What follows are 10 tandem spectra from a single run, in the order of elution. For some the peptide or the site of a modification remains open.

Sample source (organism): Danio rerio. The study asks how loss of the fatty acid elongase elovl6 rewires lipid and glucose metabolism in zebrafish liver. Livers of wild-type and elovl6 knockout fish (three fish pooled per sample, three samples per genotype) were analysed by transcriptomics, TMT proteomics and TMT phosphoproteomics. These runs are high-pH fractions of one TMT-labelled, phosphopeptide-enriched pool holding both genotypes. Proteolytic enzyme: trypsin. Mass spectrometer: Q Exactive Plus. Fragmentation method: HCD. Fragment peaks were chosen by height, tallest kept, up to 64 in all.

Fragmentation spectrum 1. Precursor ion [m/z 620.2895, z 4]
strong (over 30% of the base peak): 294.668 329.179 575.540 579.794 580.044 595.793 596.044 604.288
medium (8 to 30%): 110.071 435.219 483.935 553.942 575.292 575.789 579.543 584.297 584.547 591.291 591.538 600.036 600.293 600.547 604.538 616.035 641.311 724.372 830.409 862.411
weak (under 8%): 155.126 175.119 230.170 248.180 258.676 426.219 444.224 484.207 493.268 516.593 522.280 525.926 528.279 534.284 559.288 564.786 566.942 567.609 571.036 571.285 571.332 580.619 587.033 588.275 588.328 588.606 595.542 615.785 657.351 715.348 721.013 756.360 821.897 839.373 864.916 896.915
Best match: (+229.16)-RSDS(+79.97)PDNK(+229.16)HM(+15.99)DNTGHGR
ID confidence: probable, 90%
Share of listed intensity explained: 48%
Taxon: Danio rerio
Stretches of unproven order: R1-D3, P5-D6, N7-H9, M10-D11, N12-T13, G14-G16
Identified fragments: 110.071 H immonium | 175.119 y1+ | 230.170 cleaved tag | 294.668 b3++ | 329.179 b4-H3PO4++ | 426.219 y4+ | 435.219 b6-H3PO4++ | 484.207 b6++ | 525.926 b9+++ | 588.328 b3+ | 595.793 precursor-H3PO4++++ | 596.044 precursor-H3PO4++++ iso1 | 604.288 precursor-CH4SO++++ | 604.538 precursor-CH4SO++++ iso1 | 615.785 precursor-H2O++++ | 616.035 precursor-NH3++++ | 641.311 y6+ | 657.351 b4-H3PO4+ | 830.409 y13-CH4SO++ | 839.373 y8-CH4SO+ | 862.411 y13++ | 896.915 y14-H3PO4++

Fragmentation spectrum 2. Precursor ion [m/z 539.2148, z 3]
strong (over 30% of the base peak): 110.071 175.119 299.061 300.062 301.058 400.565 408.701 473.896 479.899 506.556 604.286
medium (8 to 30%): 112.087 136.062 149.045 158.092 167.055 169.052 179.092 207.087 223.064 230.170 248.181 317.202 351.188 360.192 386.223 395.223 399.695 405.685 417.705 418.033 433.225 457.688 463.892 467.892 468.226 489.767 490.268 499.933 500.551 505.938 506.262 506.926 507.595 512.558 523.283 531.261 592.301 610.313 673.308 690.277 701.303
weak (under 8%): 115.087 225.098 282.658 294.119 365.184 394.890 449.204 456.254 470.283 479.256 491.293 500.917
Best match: (+229.16)-SS(+79.97)HSHS(+79.97)PMSNR
ID confidence: probable, 90%
Share of listed intensity explained: 33%
Taxon: Danio rerio
Stretches of unproven order: S2-S6, P7-N10
Identified fragments: 110.071 H immonium | 112.087 R-NH3 immonium | 158.092 y1-NH3+ | 175.119 y1+ | 230.170 cleaved tag | 317.202 b1+ | 386.223 b2-H3PO4+ | 405.685 y7-H3PO4++ | 449.204 y8-H3PO4++ | 457.688 b6-H3PO4++ | 506.556 precursor-H3PO4+++ | 523.283 b3-H3PO4+ | 604.286 y5+ | 610.313 b4-H3PO4+ | 673.308 y6-H3PO4+ | 690.277 b4-H2O+

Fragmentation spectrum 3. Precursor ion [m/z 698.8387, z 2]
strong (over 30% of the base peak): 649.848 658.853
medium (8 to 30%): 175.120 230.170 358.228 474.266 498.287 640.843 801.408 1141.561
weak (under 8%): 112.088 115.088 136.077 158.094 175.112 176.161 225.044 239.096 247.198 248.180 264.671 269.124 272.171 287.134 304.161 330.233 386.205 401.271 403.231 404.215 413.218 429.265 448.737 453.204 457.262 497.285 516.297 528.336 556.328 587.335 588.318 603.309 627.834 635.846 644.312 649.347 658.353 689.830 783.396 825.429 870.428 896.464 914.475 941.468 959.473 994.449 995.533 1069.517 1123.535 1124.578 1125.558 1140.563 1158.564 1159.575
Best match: (+229.16)-QAS(+79.97)PTEAVER
ID confidence: confident, 99%
Share of listed intensity explained: 64%
Taxon: Danio rerio
Stretches of unproven order: P4-T5
Identified fragments: 112.088 R-NH3 immonium | 158.094 y1-NH3+ | 175.120 y1+ | 230.170 cleaved tag | 287.134 y2-NH3+ | 304.161 y2+ | 330.233 a1+ | 358.228 b1+ | 386.205 y3-NH3+ | 401.271 a2+ | 403.231 y3+ | 429.265 b2+ | 474.266 y4+ | 498.287 b3-H3PO4+ | 603.309 y5+ | 649.848 precursor-H3PO4++ | 689.830 precursor-H2O++ | 783.396 y7-H2O+ | 801.408 y7+ | 825.429 b6-H3PO4+ | 870.428 y8-H3PO4+ | 896.464 b7-H3PO4+ | 941.468 y9-H3PO4+ | 994.449 b7+ | 995.533 b8-H3PO4+ | 1124.578 b9-H3PO4+

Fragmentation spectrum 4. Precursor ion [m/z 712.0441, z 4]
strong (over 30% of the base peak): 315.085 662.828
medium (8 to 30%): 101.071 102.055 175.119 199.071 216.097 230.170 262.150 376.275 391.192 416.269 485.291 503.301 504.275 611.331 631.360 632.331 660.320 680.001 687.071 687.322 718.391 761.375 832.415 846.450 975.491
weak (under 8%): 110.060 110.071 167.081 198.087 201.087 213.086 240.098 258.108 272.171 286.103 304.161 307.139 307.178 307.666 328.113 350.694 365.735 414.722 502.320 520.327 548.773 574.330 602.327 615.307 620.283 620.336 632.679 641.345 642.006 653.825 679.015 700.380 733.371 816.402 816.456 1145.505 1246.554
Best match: (+229.16)-SVSQSQETES(+79.97)ETDS(+79.97)EAEQIESR
ID confidence: possible, 60%
Could also be: (+229.16)-SVSQSQET(+79.97)ESETDS(+79.97)EAEQIESR (unlikely, 20%); (+229.16)-SVSQSQETES(+79.97)ET(+79.97)DSEAEQIESR (unlikely, 5%)
Taxon: Danio rerio
Identified fragments, taking the likeliest candidate: 101.071 Q immonium | 102.055 E immonium | 175.119 y1+ | 230.170 cleaved tag | 262.150 y2+ | 307.666 y5-H2O++ | 391.192 y3+ | 416.269 b2+ | 485.291 b3-H2O+ | 503.301 b3+ | 504.275 y4+ | 615.307 y5-NH3+ | 631.360 b4+ | 632.331 y5+ | 700.380 b5-H2O+ | 718.391 b5+ | 761.375 y6+ | 832.415 y7+ | 846.450 b6+ | 975.491 b7+ | 1145.505 y10-H3PO4+ | 1246.554 y11-H3PO4+

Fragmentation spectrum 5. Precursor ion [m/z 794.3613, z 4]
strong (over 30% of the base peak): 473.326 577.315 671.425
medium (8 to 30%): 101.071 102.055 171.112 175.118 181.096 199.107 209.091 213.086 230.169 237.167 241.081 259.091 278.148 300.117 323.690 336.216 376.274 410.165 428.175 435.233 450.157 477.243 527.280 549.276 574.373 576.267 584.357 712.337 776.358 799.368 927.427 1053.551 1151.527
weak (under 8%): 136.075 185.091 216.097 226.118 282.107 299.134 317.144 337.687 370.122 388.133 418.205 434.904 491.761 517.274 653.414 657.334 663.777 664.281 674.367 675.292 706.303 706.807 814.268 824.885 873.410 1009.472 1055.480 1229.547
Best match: (+229.16)-TYT(+79.97)PPPNAPT(+79.97)PPPPQSSQQSYNPYR
ID confidence: probable, 85%
Could also be: (+229.16)-T(+79.97)YTPPPNAPT(+79.97)PPPPQSSQQSYNPYR (unlikely, 10%)
Share of listed intensity explained: 32%
Taxon: Danio rerio
Stretches of unproven order: T1-T3, P4-A8, P9-T10, P13-Q15, P23-Y24
Identified fragments, taking the likeliest candidate: 101.071 Q immonium | 136.075 Y immonium | 175.118 y1+ | 230.169 cleaved tag | 418.205 y3-NH3+ | 435.233 y3+ | 477.243 int PPPNA | 517.274 int PPPPQ | 549.276 y4+ | 577.315 b3-H3PO4+ | 674.367 b4-H3PO4+ | 675.292 b3+ | 712.337 y5+ | 776.358 y13++ | 799.368 y6+ | 824.885 y14++ | 873.410 y15++ | 927.427 y7+ | 1053.551 b8-H3PO4+ | 1055.480 y8+ | 1151.527 b8+ | 1229.547 y10+

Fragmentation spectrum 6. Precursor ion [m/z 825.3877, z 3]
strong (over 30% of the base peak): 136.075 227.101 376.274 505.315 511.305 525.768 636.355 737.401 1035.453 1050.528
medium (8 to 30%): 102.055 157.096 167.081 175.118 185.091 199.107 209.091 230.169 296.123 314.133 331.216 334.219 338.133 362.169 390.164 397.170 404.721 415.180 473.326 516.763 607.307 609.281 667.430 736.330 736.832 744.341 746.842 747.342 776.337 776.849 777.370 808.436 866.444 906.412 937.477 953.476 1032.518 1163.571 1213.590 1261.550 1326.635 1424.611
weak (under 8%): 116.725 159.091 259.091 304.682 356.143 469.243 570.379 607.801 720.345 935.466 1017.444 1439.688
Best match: (+229.16)-TPT(+79.97)PAEEPEYPSETMEK(+229.16)
ID confidence: confident, 98%
Share of listed intensity explained: 82%
Taxon: Danio rerio
Stretches of unproven order: P2-T3, P4-A5, P8-E9
Identified fragments: 102.055 E immonium | 136.075 Y immonium | 157.096 int PS-CO | 167.081 int PS-H2O | 185.091 int PS | 199.107 int EP-CO | 209.091 int EP-H2O | 227.101 int EP | 230.169 cleaved tag | 259.091 int EE | 296.123 int PSE-H2O | 314.133 int PSE | 331.216 b1+ | 338.133 int EEP-H2O | 356.143 int EEP | 376.274 y1+ | 390.164 int PEY | 415.180 int PSET | 505.315 y2+ | 511.305 b3-H3PO4+ | 516.763 y7-H2O++ | 525.768 y7++ | 609.281 b3+ | 636.355 y3+ | 720.345 y10++ | 737.401 y4+ | 777.370 b5+ | 808.436 b6-H3PO4+ | 866.444 y5+ | 906.412 b6+ | 935.466 y6-H2O+ | 937.477 b7-H3PO4+ | 953.476 y6+ | 1017.444 b7-H2O+ | 1032.518 y7-H2O+ | 1035.453 b7+ | 1050.528 y7+ | 1163.571 b9-H3PO4+ | 1213.590 y8+ | 1261.550 b9+ | 1326.635 b10-H3PO4+ | 1424.611 b10+ | 1439.688 y10+

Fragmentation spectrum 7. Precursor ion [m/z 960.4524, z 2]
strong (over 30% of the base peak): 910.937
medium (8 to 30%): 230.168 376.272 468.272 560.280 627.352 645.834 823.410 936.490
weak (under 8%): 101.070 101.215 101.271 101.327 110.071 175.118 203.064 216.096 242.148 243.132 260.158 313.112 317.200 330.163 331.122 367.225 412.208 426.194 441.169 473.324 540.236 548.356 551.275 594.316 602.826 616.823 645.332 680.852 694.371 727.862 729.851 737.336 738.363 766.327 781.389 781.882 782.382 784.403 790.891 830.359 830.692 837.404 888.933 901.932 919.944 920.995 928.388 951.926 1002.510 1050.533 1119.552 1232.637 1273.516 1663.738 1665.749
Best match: (+229.16)-HTPEELNS(+79.97)LGADSQL
ID confidence: confident, 99%
Share of listed intensity explained: 40%
Taxon: Danio rerio
Stretches of unproven order: P3-E4, S8-S13, Q14-L15
Identified fragments: 101.070 Q immonium | 110.071 H immonium | 230.168 cleaved tag | 242.148 y2-H2O+ | 243.132 y2-NH3+ | 260.158 y2+ | 313.112 int DSQ-H2O | 330.163 y3-NH3+ | 331.122 int DSQ | 367.225 b1+ | 468.272 b2+ | 560.280 b8-H3PO4++ | 616.823 b9-H3PO4++ | 645.332 b10-H3PO4++ | 645.834 b10-H3PO4++ iso1 | 680.852 b11-H3PO4++ | 694.371 b4+ | 738.363 b12-H3PO4++ | 781.882 b13-H3PO4++ | 782.382 b13-H3PO4++ iso1 | 823.410 b5+ | 936.490 b6+ | 951.926 precursor-NH3++ | 1050.533 b7+ | 1119.552 b8-H3PO4+ | 1232.637 b9-H3PO4+

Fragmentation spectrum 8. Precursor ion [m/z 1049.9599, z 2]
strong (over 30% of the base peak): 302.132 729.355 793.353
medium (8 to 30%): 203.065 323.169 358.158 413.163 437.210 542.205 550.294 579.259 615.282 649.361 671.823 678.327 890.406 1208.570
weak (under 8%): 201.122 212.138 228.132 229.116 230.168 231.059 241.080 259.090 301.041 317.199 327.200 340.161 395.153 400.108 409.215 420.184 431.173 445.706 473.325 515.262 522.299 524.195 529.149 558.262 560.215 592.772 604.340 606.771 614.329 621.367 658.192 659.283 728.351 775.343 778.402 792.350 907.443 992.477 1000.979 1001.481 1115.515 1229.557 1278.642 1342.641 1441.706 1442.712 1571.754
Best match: (+229.16)-SM(+15.99)DVDPPQNLVEEVS(+79.97)D
ID confidence: confident, 99%
Share of listed intensity explained: 73%
Taxon: Danio rerio
Stretches of unproven order: M2-D3, P7-Q8, S15-D16
Identified fragments: 201.122 int VE-CO | 203.065 y2-H3PO4+ | 228.132 int NL | 229.116 int VE | 230.168 cleaved tag | 241.080 int EE-H2O | 259.090 int EE | 301.041 y2+ | 302.132 y3-H3PO4+ | 317.199 b1+ | 323.169 int PPQ | 327.200 int NLV | 340.161 int PQN | 358.158 int VEE | 400.108 y3+ | 431.173 y4-H3PO4+ | 437.210 int PPQN | 515.262 b3-CH4SO+ | 529.149 y4+ | 550.294 int PPQNL | 560.215 y5-H3PO4+ | 579.259 b3+ | 614.329 b4-CH4SO+ | 649.361 int PPQNLV | 658.192 y5+ | 659.283 y6-H3PO4+ | 678.327 b4+ | 729.355 b5-CH4SO+ | 775.343 b5-H2O+ | 793.353 b5+ | 890.406 b6+ | 1115.515 b8+ | 1208.570 y11-H3PO4+ | 1229.557 b9+ | 1278.642 b10-CH4SO+ | 1342.641 b10+ | 1441.706 b11+ | 1442.712 b11+ iso1

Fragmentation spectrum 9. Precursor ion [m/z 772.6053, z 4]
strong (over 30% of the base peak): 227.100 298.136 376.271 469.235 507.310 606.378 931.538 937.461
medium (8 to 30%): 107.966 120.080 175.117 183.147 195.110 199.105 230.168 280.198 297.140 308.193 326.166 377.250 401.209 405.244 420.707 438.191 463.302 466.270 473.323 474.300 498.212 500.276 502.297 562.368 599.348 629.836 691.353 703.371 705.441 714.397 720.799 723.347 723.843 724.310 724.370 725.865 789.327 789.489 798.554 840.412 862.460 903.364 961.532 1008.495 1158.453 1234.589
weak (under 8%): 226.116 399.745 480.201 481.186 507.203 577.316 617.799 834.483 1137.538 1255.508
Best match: (+229.16)-SSS(+79.97)FANQGS(+79.97)PPPPPIPEAPPQDVPER
ID confidence: possible, 45%
Could also be: (+229.16)-SS(+79.97)SFANQGS(+79.97)PPPPPIPEAPPQDVPER (unlikely, 35%); (+229.16)-S(+79.97)SSFANQGS(+79.97)PPPPPIPEAPPQDVPER (unlikely, 10%)
Taxon: Danio rerio
Identified fragments, taking the likeliest candidate: 120.080 F immonium | 175.117 y1+ | 230.168 cleaved tag | 298.136 int PEA | 308.193 int PPI | 326.166 int VPE | 401.209 y3+ | 405.244 int PPPI | 420.707 y7++ | 438.191 int PPQD | 469.235 y8++ | 500.276 y4+ | 502.297 int PPPPI | 599.348 int PPPPPI | 617.799 y11++ | 691.353 b5-H3PO4+ | 789.327 b5+ | 840.412 y7+ | 903.364 b6+ | 937.461 y8+ | 1008.495 y9+ | 1137.538 y10+ | 1234.589 y11+

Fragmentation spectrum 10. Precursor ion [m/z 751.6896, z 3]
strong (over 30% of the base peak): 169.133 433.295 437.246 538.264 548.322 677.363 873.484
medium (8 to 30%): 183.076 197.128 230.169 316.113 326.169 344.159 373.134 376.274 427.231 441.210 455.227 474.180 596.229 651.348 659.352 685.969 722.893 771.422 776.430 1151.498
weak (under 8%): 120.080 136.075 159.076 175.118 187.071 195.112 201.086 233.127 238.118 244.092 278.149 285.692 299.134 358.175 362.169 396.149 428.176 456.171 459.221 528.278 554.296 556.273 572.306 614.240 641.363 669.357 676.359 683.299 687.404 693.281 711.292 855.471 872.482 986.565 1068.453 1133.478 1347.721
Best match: (+42.01)-SADGTGT(+79.97)PPPYTIPVEDGK(+229.16)
ID confidence: confident, 98%
Share of listed intensity explained: 78%
Taxon: Danio rerio
Stretches of unproven order: S1-A2, G6-T7, P10-T12
Identified fragments: 136.075 Y immonium | 159.076 int GT | 169.133 int PV-CO | 183.076 b2-H2O+ | 187.071 int AD | 195.112 int PP | 197.128 int PV | 201.086 b2+ | 230.169 cleaved tag | 244.092 int ADG | 316.113 b3+ | 326.169 int PVE | 344.159 int PYT-H2O | 358.175 int PPY | 362.169 int PYT | 373.134 b4+ | 376.274 y1+ | 433.295 y2+ | 437.246 y6++ | 455.227 int PPPY | 456.171 b5-H2O+ | 459.221 int PPYT | 474.180 b5+ | 548.322 y3+ | 556.273 int PPPYT | 572.306 int PPYTI | 614.240 b7-H3PO4+ | 659.352 y4-H2O+ | 669.357 int PPPYTI | 677.363 y4+ | 711.292 b8-H3PO4+ | 722.893 y11++ | 771.422 y12++ | 776.430 y5+ | 855.471 y6-H2O+ | 873.484 y6+ | 986.565 y7+ | 1068.453 b11-H3PO4+ | 1347.721 y10+